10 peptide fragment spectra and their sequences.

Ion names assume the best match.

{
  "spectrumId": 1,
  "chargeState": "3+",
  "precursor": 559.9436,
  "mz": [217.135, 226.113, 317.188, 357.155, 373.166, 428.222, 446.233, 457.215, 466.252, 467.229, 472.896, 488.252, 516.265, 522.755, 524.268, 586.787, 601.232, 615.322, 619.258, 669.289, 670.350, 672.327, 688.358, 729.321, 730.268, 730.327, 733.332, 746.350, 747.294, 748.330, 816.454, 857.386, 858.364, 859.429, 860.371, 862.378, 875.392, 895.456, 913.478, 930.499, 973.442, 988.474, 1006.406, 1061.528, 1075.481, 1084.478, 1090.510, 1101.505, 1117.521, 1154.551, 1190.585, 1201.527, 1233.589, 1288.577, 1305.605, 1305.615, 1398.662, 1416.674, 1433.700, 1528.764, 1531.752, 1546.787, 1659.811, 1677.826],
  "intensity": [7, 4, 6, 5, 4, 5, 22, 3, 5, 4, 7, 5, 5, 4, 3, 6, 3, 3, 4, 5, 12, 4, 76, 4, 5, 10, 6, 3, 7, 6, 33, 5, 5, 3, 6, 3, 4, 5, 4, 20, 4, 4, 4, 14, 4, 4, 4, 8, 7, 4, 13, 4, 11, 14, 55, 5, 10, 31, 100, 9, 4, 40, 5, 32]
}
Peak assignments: 317.188 [y3] | 446.233 [y4] | 688.358 [y6] | 816.454 [y7] | 930.499 [y8] | 1061.528 [y9] | 1190.585 [y10] | 1305.615 [y11] | 1433.700 [y12] | 1546.787 [y13] | 516.265 [y13+++] | 488.252 [b4] | 748.330 [b6] | 862.378 [b7] | 428.222 [y4-H2O] | 670.350 [y6-H2O] | 913.478 [y8-NH3] | 522.755 [y9-NH3++] | 586.787 [y10-H2O++] | 1288.577 [y11-NH3] | 1416.674 [y12-NH3] | 1528.764 [y13-H2O] | 730.327 [b6-H2O] | 973.442 [b8-NH3] | 1101.505 [b9-H2O] | 672.327 [b11-H2O++] | 217.135 [a2] | 1677.826 [precursor]
ID: MLKDEMNKEIEAAR (prob. 99%)
Mods: none; Monoisotopic mass: 1676.8226 Da

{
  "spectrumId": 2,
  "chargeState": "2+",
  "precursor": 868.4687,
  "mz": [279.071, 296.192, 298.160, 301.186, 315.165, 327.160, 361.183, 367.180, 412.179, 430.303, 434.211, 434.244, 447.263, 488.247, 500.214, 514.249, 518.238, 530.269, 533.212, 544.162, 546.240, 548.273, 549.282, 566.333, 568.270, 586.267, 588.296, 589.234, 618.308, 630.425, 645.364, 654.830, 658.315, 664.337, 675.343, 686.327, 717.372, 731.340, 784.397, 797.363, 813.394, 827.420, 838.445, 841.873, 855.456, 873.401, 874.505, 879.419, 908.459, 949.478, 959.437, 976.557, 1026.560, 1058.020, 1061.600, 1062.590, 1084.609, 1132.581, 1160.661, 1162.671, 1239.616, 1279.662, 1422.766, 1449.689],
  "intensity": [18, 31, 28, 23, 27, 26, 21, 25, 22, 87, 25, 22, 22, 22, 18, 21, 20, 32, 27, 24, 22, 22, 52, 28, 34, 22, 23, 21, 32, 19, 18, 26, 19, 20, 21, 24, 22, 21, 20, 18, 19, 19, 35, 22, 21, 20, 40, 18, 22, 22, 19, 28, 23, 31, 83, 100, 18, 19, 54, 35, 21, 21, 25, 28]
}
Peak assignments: 430.303 [y4] | 630.425 [y6] | 1061.600 [y10] | 1160.661 [y11] | 315.165 [b3] | 675.343 [b7] | 645.364 [y12-H2O++] | 412.179 [b5-NH3] | 658.315 [b7-NH3]
ID: NSLGGFVSTQDTVVALK (prob. 90%)
Mods: none; Monoisotopic mass: 1734.9152 Da

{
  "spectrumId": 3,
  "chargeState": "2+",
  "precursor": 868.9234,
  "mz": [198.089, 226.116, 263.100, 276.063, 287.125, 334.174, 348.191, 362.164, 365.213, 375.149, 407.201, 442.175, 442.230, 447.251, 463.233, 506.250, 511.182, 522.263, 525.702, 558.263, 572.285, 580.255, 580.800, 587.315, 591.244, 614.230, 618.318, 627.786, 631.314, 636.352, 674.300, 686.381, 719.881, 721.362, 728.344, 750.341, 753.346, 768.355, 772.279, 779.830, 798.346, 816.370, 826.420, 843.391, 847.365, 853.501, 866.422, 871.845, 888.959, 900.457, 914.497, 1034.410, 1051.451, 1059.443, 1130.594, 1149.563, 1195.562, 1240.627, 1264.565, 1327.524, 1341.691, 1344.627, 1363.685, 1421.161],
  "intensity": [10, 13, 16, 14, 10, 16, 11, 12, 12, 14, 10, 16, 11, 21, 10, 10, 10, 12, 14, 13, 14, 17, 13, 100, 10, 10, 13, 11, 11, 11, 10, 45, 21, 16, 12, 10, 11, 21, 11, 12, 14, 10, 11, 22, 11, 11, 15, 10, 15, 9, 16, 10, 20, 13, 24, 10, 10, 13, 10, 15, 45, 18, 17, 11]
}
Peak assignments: 587.315 [y5] | 686.381 [y6] | 914.497 [y8] | 1363.685 [y12] | 1051.451 [b10] | 442.230 [int. NLDV]
ID: GGQMSFTNLDVPSLDR (prob. 90%)
Mods: none; Monoisotopic mass: 1735.8199 Da

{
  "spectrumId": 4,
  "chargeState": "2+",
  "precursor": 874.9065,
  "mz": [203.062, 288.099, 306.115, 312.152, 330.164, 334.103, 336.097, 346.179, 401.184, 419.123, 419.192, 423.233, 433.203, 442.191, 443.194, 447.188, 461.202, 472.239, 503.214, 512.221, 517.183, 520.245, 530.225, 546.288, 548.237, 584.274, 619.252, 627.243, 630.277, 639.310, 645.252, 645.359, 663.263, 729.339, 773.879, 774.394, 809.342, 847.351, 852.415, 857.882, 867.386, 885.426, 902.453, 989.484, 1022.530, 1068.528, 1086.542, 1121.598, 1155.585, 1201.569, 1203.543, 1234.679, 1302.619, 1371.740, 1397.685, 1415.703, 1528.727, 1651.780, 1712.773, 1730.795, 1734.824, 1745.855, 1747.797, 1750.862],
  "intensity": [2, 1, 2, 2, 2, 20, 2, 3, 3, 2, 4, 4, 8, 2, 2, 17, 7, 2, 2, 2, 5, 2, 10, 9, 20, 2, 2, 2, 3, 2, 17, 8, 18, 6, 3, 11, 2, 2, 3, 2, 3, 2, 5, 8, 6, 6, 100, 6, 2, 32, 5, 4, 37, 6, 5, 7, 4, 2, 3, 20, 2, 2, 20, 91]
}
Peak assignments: 433.203 [y3] | 546.288 [y4] | 645.359 [y5] | 774.394 [y6] | 902.453 [y7] | 989.484 [y8] | 1086.542 [y9] | 1201.569 [y10] | 1302.619 [y11] | 1415.703 [y12] | 773.879 [y13++] | 203.062 [b2] | 334.103 [b3] | 447.188 [b4] | 548.237 [b5] | 663.263 [b6] | 847.351 [b8] | 1203.543 [b11] | 885.426 [y7-NH3] | 1068.528 [y9-H2O] | 1397.685 [y12-H2O] | 1528.727 [y13-H2O] | 530.225 [b5-H2O] | 645.252 [b6-H2O] | 306.115 [a3] | 419.192 [a4] | 520.245 [a5] | 312.152 [int. LTD-H2O] | 330.164 [int. LTD] | 346.179 [int. MLT] | 442.191 [int. PSQE] | 461.202 [int. DMLT]
ID: SDMLTDPSQEVLEER (prob. 99%)
Mods: none; Monoisotopic mass: 1747.7934 Da

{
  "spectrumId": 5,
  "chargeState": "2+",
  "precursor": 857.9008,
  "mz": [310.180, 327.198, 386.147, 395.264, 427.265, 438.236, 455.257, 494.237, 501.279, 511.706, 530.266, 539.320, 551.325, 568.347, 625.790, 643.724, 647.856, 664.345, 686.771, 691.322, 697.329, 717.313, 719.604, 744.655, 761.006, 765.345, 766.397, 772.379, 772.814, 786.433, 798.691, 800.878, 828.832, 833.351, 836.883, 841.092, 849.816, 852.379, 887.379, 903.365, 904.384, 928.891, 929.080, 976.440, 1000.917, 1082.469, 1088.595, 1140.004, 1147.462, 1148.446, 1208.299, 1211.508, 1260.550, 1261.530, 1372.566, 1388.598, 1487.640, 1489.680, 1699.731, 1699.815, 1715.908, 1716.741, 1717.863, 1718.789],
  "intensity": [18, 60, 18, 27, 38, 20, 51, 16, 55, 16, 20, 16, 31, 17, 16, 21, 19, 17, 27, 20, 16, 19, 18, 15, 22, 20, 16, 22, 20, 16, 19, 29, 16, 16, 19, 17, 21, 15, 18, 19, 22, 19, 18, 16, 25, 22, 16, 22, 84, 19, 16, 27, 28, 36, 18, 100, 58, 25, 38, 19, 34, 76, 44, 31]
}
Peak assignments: 501.279 [y5] | 903.365 [y9] | 1147.462 [y11] | 1260.550 [y12] | 1388.598 [y14] | 1487.640 [y15] | 800.878 [y16++] | 327.198 [b3] | 455.257 [b5] | 568.347 [b6] | 310.180 [b3-NH3] | 438.236 [b5-NH3] | 551.325 [b6-NH3] | 1082.469 [b11-NH3] | 427.265 [a5]
ID: NLVGALDEDDGDSPAAR (prob. 90%)
Mods: none; Monoisotopic mass: 1713.7806 Da

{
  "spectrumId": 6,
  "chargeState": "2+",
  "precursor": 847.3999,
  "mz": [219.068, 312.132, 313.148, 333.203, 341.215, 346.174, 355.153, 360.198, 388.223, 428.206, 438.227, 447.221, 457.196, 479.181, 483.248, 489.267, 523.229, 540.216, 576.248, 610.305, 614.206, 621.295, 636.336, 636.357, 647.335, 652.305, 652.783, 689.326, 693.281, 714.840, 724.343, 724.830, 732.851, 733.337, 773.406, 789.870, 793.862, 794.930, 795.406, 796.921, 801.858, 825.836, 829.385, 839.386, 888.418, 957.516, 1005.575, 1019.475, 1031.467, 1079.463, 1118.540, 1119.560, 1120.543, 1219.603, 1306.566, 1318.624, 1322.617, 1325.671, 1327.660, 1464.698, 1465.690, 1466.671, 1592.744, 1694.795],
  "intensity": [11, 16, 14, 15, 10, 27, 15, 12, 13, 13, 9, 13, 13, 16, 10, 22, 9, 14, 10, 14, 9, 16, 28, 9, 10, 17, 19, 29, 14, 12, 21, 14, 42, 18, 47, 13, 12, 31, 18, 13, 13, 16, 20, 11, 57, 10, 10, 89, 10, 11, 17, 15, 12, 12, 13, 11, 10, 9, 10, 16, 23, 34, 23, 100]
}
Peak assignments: 388.223 [y3] | 636.336 [y5] | 773.406 [y6] | 888.418 [y7] | 1019.475 [y8] | 1118.540 [y9] | 1219.603 [y10] | 610.305 [y10++] | 689.326 [y12++] | 1464.698 [y13] | 732.851 [y13++] | 1592.744 [y14] | 1306.566 [b12] | 652.305 [y11-NH3++] | 724.343 [y13-NH3++] | 457.196 [b5-H2O] | 1465.690 [y13 iso1]
ID: TQSGTTVMDHFTVNR (prob. 99%)
Mods: none; Monoisotopic mass: 1692.7890 Da

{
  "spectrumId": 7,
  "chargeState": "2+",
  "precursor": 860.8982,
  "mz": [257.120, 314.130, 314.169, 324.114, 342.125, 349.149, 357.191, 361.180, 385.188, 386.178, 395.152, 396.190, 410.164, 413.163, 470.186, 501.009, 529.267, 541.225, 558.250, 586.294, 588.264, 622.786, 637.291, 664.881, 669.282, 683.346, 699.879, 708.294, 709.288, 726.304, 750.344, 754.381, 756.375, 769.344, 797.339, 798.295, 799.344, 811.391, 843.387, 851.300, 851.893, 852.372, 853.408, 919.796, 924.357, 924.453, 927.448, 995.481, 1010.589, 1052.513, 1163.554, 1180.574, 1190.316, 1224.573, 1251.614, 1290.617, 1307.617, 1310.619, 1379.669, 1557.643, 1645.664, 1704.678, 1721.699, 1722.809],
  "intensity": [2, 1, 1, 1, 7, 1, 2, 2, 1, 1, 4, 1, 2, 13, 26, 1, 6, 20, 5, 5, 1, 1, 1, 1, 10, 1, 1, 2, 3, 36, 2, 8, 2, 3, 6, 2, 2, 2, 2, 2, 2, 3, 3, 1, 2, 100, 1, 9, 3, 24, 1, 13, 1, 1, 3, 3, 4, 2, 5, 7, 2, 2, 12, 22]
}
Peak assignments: 1251.614 [y10] | 852.372 [b7] | 541.225 [b9++] | 1557.643 [b13-NH3] | 851.893 [precursor-H2O++]
ID: ATC(+57.02)HREPDNNKNHK (prob. 90%)
Mods: carbamidomethylation on C3; Monoisotopic mass: 1719.7859 Da

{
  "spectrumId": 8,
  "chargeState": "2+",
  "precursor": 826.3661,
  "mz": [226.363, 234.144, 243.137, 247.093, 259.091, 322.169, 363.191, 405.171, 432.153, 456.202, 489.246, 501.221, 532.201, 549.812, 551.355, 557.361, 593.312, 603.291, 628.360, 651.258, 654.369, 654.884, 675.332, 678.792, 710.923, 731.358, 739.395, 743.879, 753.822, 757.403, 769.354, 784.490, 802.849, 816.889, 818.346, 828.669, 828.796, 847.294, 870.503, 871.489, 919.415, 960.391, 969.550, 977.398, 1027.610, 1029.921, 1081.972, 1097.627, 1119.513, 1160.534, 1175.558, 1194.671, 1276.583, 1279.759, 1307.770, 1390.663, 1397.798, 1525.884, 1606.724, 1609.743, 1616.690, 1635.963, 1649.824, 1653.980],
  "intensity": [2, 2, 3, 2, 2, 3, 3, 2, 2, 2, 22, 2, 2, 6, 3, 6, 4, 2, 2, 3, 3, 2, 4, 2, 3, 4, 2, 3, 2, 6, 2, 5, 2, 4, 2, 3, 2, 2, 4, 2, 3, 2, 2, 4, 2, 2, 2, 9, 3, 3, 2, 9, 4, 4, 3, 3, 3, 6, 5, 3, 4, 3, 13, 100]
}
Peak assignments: 489.246 [y4] | 675.332 [y5] | 1175.558 [y10] | 1276.583 [y11] | 1390.663 [y12] | 977.398 [b9] | 847.294 [b8-NH3] | 960.391 [b9-NH3]
ID: TC(+57.02)NTGESNLWPMNK (prob. 90%)
Mods: carbamidomethylation on C2; Monoisotopic mass: 1650.7130 Da

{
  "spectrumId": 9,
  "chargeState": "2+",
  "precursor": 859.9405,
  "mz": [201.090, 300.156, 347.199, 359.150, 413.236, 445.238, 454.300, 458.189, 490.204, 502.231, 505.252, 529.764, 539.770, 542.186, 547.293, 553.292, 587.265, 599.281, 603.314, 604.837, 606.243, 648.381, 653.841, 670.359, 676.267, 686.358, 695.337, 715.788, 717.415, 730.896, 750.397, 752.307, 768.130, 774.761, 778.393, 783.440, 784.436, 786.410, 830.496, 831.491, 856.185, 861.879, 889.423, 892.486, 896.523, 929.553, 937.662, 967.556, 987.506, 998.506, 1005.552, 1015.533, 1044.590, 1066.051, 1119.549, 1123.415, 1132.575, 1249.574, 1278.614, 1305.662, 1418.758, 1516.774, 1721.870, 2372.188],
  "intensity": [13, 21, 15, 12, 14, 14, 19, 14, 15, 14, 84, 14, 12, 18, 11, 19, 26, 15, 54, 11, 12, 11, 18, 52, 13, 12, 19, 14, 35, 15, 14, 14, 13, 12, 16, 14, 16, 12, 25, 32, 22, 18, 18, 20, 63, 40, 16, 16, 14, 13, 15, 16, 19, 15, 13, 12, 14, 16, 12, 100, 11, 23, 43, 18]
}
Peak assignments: 670.359 [y5] | 783.440 [y6] | 896.523 [y7] | 967.556 [y8] | 786.410 [y14++] | 752.307 [b7]
ID: FTTSGEEALIFQTFK (prob. 90%)
Mods: none; Monoisotopic mass: 1717.8563 Da

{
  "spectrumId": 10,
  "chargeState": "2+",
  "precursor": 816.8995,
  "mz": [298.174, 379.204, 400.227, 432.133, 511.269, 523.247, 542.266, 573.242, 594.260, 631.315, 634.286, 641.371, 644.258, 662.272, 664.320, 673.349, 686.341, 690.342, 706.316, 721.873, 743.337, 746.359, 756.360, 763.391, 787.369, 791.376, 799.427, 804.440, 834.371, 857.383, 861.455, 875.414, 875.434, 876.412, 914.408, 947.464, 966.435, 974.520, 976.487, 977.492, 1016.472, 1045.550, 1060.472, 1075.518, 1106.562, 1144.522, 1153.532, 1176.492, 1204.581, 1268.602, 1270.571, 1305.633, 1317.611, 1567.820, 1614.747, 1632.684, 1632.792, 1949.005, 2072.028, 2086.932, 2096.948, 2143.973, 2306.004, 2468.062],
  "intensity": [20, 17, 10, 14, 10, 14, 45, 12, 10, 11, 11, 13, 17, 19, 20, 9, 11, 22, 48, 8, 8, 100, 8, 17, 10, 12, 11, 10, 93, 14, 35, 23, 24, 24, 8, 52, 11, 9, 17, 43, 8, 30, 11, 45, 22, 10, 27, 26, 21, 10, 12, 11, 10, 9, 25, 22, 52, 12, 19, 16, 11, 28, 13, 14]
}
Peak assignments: 706.316 [y5] | 834.371 [y6] | 947.464 [y7] | 1075.518 [y8] | 1317.611 [y10] | 686.341 [b6] | 799.427 [b7] | 298.174 [b3-H2O] | 1632.792 [precursor]
ID: TTLNQQIQEELC(+57.02)R (prob. 90%)
Mods: carbamidomethylation on C12; Monoisotopic mass: 1631.7937 Da

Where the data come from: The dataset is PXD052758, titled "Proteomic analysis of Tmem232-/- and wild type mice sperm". Source organism: Mus musculus. Protease for the digest: trypsin. Acquired on timsTOF Pro. The peak lists were processed by MaxQuant, which moves fragments of known charge to their 1+ m/z.